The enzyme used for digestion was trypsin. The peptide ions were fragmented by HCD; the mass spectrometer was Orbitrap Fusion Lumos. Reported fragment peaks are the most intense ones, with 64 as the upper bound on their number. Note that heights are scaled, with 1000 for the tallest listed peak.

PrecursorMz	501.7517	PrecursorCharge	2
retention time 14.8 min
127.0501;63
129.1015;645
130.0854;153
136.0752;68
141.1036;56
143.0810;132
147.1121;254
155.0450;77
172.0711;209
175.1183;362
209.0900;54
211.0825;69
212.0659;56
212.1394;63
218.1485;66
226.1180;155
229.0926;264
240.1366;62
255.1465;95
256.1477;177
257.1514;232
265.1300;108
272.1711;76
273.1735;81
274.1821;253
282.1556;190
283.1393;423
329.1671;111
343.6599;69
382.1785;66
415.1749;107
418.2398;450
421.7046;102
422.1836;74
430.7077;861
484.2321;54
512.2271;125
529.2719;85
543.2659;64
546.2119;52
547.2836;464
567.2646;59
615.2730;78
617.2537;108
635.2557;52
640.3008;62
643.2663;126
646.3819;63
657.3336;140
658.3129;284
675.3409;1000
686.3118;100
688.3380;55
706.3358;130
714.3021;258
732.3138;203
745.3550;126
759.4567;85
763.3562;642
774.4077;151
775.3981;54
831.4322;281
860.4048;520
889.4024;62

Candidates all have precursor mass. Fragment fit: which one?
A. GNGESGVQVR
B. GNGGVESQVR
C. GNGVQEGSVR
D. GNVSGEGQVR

C = GNGVQEGSVR. Counting the matched b and y ions gives 6 for A, 6 for B, 8 for C and 4 for D.

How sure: 99%
Peak labels:
155.0450: b2-17
172.0711: b2
175.1183: y1
211.0825: b3-18
212.0659: b3-17
229.0926: b3
329.1671: y6-18^2+
418.2398: y4
529.2719: y5-18
547.2836: y5
657.3336: y6-18
658.3129: y6-17
675.3409: y6
774.4077: y7
831.4322: y8